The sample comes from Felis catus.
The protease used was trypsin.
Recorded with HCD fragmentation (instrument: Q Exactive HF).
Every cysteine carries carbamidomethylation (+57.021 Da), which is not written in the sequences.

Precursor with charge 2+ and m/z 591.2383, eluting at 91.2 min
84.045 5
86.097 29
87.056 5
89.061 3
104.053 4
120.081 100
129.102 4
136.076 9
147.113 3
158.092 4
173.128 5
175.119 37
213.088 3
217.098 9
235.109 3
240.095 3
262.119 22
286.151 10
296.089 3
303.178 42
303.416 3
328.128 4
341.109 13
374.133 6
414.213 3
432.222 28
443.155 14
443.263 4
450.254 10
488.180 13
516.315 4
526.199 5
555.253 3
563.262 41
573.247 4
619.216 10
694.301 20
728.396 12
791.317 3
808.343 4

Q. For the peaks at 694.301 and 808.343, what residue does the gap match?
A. gap=114.042; residue=asparagine (N); residue mass=114.043

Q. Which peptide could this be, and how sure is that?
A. (pyro)-QDFNMMEQR
Confidence: almost certain

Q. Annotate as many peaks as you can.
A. 175.119 [y1]; 303.178 [y2]; 432.222 [y3]; 563.262 [y4]; 694.301 [y5]; 808.343 [y6]; 374.133 [b3]; 488.180 [b4]; 619.216 [b5]; 158.092 [y1-17]; 286.151 [y2-17]; 414.213 [y3-18]; 791.317 [y6-17]; 84.045 [a1]; 262.119 [int. FN]; 87.056 [Imm-N]; 104.053 [Imm-M]; 120.081 [Imm-F]

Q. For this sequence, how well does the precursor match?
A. m/z (calc) = 591.2393; error = -1.8 ppm.